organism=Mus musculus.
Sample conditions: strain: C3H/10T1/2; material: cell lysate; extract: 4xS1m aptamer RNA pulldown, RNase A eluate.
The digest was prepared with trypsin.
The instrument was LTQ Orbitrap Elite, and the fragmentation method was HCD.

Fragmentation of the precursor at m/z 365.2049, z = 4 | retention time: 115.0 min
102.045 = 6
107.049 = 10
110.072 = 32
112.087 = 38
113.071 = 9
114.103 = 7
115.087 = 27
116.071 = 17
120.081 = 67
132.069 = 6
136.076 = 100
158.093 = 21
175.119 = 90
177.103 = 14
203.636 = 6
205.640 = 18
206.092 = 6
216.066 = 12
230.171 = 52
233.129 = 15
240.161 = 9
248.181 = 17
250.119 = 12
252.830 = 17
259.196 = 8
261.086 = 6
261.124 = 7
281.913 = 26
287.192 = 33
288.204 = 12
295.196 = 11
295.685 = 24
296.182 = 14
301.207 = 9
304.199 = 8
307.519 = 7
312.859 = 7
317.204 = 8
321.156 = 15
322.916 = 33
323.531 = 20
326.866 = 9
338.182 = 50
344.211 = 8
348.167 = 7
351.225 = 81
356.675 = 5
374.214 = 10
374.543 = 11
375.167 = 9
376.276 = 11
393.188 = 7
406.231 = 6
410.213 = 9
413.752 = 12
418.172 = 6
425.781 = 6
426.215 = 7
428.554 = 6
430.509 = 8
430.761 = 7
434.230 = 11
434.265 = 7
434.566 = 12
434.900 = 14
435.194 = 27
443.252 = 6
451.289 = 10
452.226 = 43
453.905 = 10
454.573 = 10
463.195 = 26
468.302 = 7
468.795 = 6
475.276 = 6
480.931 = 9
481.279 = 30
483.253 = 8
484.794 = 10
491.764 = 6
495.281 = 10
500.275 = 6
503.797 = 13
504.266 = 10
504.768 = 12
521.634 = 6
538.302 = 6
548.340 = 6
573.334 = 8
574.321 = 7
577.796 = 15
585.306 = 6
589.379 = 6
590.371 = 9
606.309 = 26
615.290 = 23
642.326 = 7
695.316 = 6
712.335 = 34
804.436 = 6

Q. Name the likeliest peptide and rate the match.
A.
  [+229.1629]-GFRRPYNYR	99%

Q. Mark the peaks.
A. R-NH3 immonium (112.087) | F immonium (120.081) | Y immonium (136.076) | y1-NH3 (158.093) | y1 (175.119) | whole tag (230.171) | PY-CO internal (233.129) | a1 (259.196) | PY internal (261.124) | b1 (287.192) | b3²⁺ (295.685) | y2-NH3 (321.156) | y2 (338.182) | y5-NH3²⁺ (348.167) | y5²⁺ (356.675) | b7³⁺ (374.214) | PYN internal (375.167) | b5-NH3²⁺ (413.752) | y6-NH3²⁺ (426.215) | b2 (434.265) | y3-NH3 (435.194) | y3 (452.226) | b6-NH3²⁺ (495.281) | b6²⁺ (503.797) | y7-NH3²⁺ (504.266) | y7-NH3²⁺ iso1 (504.768) | b3-NH3 (573.334) | y8-NH3²⁺ (577.796) | b3 (590.371) | y4 (615.290) | y5-NH3 (695.316) | y5 (712.335)

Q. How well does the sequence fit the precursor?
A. m/z calculated: 365.2045. Resulting error: +1.0 ppm.

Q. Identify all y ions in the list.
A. y1, y2, y3, y4 and y5.

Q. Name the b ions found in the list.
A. b1, b2, b3, b6 and b7.